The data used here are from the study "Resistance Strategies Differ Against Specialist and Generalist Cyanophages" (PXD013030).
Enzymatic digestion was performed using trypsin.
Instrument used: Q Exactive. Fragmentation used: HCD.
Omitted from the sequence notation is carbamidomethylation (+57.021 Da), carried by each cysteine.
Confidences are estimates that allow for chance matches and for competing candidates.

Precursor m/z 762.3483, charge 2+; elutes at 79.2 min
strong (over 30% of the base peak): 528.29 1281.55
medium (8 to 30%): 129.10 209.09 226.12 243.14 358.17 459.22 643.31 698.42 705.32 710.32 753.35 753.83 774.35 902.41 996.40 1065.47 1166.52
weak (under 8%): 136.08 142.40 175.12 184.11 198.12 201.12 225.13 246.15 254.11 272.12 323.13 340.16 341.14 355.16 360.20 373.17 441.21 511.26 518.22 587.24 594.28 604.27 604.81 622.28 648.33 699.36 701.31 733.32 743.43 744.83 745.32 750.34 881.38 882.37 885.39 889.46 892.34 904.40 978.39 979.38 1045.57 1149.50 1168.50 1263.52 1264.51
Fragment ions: immonium Y = 136.08, y1 = 175.12, b2-18 = 225.13, b2-17 = 226.12, b2 = 243.14, y2 = 246.15, b3-18 = 340.16, b3-17 = 341.14, b3 = 358.17, y3 = 360.20, b4-18 = 441.21, b4 = 459.22, y5-17 = 511.26, y5 = 528.29, a5 = 594.28, b5-18 = 604.27, b5 = 622.28, y6 = 643.31, y12^2 = 705.32, b6-17 = 733.32, b6 = 750.34, parent-18^2 = 753.35, parent-17^2 = 753.83, y7 = 774.35, b7 = 881.38, y8-17 = 885.39, y8 = 902.41, b8-18 = 978.39, b8-17 = 979.38, b8 = 996.40, y9 = 1065.47, y10-17 = 1149.50, y10 = 1166.52, y11 = 1281.55
Best candidate: NKDTYQMDPANAR, probability 0.99
Modified residues: none
Chemical formula: C62H98N20O23S
Monoisotopic mass: 1522.6834 Da
Precursor mass error: -0.9 ppm
Matched intensity: 78%
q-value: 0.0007